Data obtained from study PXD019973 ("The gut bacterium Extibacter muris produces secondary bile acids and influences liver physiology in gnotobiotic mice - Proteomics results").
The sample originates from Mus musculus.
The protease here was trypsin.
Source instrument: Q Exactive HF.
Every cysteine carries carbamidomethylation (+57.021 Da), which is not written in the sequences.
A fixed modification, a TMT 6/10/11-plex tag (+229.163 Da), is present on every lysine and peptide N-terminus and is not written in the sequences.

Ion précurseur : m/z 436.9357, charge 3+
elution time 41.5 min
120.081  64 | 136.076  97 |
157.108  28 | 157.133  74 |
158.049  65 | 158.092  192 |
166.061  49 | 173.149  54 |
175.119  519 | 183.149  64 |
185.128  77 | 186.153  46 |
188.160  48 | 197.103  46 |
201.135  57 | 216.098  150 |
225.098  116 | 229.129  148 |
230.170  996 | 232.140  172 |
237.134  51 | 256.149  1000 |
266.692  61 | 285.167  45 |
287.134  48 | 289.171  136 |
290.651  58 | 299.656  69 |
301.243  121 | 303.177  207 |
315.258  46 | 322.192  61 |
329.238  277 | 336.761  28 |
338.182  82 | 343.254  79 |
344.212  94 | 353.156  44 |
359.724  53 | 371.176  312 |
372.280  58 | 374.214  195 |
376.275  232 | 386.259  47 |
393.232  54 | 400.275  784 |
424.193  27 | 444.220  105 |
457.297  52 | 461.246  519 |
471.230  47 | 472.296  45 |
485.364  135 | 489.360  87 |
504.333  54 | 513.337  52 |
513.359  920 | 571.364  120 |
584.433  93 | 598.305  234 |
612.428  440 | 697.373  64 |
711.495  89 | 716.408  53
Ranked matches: {"VALVVHSGAAR": 0.99}
Modified residues: only the fixed ones
Elemental formula: C55[13C]4H102N17[15N]O15
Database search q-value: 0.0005
Precursor neutral mass: 1307.785 Da
Order not fixed by the main ion series: G8-A10
Peak labels:
175.119 y1
374.214 y4
461.246 y5
598.305 y6
299.656 y6(2+)
697.373 y7
329.238 b1
400.275 b2
513.359 b3
612.428 b4
711.495 b5
157.108 y1-H2O
158.092 y1-NH3
229.129 y2-NH3
444.220 y5-NH3
290.651 y6-H2O(2+)
301.243 a1
372.280 a2
485.364 a3
584.433 a4
157.133 int AL-CO
185.128 int AL
197.103 int HS-CO
216.098 int SGA
225.098 int HS
237.134 int VH
287.134 int SGAA
353.156 int HSGA
230.170 whole tag